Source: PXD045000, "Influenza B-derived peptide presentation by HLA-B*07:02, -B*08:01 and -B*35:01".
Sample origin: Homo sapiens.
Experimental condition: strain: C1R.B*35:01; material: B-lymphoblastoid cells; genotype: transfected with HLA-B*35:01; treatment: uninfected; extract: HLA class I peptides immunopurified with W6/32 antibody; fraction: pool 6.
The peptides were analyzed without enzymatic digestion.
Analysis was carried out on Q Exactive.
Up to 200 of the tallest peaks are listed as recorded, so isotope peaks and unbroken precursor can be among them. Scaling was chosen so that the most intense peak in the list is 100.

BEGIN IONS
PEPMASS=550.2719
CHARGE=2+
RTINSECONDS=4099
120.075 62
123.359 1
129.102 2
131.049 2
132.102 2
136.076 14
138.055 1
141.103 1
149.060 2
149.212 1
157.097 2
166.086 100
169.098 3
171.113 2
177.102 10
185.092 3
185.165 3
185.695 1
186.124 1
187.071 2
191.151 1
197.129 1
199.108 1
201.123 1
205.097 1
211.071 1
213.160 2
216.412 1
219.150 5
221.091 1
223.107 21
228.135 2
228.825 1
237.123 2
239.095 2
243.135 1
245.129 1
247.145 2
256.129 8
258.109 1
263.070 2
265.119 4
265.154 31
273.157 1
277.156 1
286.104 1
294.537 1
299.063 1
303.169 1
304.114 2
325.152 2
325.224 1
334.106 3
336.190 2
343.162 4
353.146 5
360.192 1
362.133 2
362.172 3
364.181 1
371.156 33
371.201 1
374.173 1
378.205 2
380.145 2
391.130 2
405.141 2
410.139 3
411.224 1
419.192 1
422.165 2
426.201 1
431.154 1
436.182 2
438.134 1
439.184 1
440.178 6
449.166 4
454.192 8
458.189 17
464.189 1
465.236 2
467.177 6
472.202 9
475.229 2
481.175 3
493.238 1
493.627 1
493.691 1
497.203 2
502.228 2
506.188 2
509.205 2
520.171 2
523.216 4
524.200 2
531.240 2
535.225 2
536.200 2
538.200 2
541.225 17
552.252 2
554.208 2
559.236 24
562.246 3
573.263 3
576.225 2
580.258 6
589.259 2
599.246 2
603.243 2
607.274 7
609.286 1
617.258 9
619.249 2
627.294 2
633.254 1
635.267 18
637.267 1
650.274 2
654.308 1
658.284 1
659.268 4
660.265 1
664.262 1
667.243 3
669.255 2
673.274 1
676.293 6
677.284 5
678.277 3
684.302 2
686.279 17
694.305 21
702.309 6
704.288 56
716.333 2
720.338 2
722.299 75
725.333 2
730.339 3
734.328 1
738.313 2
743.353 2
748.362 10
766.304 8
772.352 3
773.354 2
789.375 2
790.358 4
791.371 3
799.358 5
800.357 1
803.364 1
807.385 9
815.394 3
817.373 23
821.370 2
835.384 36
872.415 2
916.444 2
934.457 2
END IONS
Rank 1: SPASDTYIVF (almost certain, 99%)
Calculated monoisotopic mass: 1098.5233 Da | Mass error: +5.4 ppm | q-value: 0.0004 | Neutral mass: 1098.529 Da | Stretches of unproven order: S1-P2
Fragment annotation: 166.086 -> y1 | 265.154 -> y2 | 185.092 -> b2 | 256.129 -> b3 | 343.162 -> b4 | 458.189 -> b5 | 559.236 -> b6 | 722.299 -> b7 | 835.384 -> b8 | 934.457 -> b9 | 247.145 -> y2-H2O | 325.152 -> b4-H2O | 440.178 -> b5-H2O | 541.225 -> b6-H2O | 704.288 -> b7-H2O | 817.373 -> b8-H2O | 916.444 -> b9-H2O | 157.097 -> a2 | 228.135 -> a3 | 531.240 -> a6 | 694.305 -> a7 | 807.385 -> a8 | 141.103 -> internal PA-CO | 169.098 -> internal PA | 185.165 -> internal IV-CO | 213.160 -> internal IV | 237.123 -> internal TY-CO | 265.119 -> internal TY | 277.156 -> internal YI | 286.104 -> internal SDT-H2O | 304.114 -> internal SDT | 360.192 -> internal TYI-H2O | 362.133 -> internal DTY-H2O | 371.156 -> internal PASD | 378.205 -> internal TYI | 380.145 -> internal DTY | 467.177 -> internal SDTY | 472.202 -> internal PASDT | 635.267 -> internal PASDTY | 136.076 -> imm. Y